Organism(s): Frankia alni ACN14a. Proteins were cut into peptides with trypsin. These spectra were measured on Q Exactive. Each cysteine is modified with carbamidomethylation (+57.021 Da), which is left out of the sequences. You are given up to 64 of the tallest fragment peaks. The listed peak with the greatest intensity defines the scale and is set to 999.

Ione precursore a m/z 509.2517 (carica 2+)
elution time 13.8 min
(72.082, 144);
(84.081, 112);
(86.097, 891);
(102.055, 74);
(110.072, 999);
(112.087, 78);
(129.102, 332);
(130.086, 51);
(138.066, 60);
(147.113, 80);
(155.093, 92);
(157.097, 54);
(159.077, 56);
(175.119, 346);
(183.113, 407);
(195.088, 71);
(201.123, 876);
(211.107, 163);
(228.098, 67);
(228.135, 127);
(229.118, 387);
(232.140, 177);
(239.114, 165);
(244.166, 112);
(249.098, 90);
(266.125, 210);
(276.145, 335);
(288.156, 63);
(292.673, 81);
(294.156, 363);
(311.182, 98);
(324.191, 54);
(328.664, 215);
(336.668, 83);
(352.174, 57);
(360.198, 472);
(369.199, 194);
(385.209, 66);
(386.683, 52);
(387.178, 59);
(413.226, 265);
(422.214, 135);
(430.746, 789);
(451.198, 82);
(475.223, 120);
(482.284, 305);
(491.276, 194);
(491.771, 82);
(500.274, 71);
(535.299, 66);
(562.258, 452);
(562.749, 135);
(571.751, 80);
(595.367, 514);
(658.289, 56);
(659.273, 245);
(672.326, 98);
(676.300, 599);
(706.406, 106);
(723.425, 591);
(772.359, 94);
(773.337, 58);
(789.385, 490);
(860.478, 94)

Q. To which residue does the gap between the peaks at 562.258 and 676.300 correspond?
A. The gap equals 114.042 and corresponds to asparagine (N), which has a residue mass of 114.043.

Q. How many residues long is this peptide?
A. Residue count: 9.

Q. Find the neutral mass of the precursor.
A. By the relation M = (m/z − 1.00728) × 2, M is 1016.489 Da.

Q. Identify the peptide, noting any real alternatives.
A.
  EVLNSDGQR, probability 99%

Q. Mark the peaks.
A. {"y1": 175.119, "y3": 360.198, "y4": 475.223, "y5": 562.258, "y6": 676.300, "y7": 789.385, "b2": 229.118, "y6-18": 658.289, "y6-17": 659.273, "y7-17": 772.359, "y7-17^2+": 386.683, "b2-18": 211.107, "b3-18": 324.191, "a1": 102.055, "a2": 201.123, "immonium V": 72.082, "immonium L/I": 86.097, "immonium R-17": 112.087}
Probable co-eluting peptide: GVHQLLHGR [z=2] - b2 157.097, y2 232.140, b3 294.156, y3 369.199, b4 422.214, y4 482.284, b5 535.299, y5 595.367, y6 723.425, y7 860.478